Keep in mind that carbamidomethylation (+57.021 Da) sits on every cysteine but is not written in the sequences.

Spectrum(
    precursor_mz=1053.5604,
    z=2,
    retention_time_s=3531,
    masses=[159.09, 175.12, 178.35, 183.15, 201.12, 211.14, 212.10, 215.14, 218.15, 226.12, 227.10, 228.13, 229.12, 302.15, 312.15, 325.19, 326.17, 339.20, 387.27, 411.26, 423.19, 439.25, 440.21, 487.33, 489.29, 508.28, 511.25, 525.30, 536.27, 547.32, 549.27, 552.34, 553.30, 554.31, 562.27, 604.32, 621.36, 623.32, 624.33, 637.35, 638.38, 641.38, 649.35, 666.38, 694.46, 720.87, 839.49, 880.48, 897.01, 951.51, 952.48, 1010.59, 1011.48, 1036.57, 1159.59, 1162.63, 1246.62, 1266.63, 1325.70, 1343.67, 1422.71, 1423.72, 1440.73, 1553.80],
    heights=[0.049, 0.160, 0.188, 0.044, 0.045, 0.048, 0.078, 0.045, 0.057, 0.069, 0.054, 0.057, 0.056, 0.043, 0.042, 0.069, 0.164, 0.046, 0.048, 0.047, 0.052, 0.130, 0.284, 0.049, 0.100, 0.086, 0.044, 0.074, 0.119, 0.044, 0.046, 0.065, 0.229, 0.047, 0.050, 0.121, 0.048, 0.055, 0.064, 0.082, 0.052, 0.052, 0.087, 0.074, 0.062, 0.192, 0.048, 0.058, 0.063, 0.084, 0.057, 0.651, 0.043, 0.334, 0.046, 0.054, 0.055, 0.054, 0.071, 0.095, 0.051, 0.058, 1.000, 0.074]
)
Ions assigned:
175.12: y1
489.29: y3
604.32: y4
1159.59: y9
1246.62: y10
1343.67: y11
1440.73: y12
720.87: y12++
1553.80: y13
212.10: b2
325.19: b3
440.21: b4
553.30: b5
666.38: b6
1422.71: y12-H2O
423.19: b4-NH3
536.27: b5-NH3
649.35: b6-NH3
525.30: a5
183.15: int. PL-CO
201.12: int. LD-CO
211.14: int. PL
229.12: int. LD
326.17: int. PLD
439.25: int. PLDL
552.34: int. PLDLL
159.09: immonium W
1423.72: y12-H2O iso1
Plausible peptides:
1. NPLDLLPPSPMVLDDWKR (99%)
Mods: none
Elemental formula: C96H152N24O27S
Cleavages seen: 11 of 17
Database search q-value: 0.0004

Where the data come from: Source organism: Arabidopsis thaliana. Protease for the digest: trypsin. Instrument: Orbitrap Fusion Lumos, HCD.